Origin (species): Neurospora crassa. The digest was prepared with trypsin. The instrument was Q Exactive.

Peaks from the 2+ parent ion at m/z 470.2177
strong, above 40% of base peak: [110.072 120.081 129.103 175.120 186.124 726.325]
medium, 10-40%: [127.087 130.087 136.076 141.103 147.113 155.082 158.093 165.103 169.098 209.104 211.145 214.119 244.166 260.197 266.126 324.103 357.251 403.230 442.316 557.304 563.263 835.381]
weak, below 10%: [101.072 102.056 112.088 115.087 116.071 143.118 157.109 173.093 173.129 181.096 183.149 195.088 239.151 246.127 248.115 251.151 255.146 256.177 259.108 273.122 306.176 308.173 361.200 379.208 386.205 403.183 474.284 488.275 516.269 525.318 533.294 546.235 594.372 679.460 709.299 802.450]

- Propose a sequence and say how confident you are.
  1) NVYC[+57.0215]LDR | good, 90%

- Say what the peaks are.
  186.124 a2; 726.325 y5; 175.120 y1; 136.076 Y immonium; 563.263 y4; 214.119 b2; 403.230 y3; 158.093 y1-NH3; 273.122 y2-NH3; 112.088 R-NH3 immonium; 386.205 y3-NH3; 546.235 y4-NH3; 709.299 y5-NH3; 157.109 y1-H2O

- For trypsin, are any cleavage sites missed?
  No site was missed.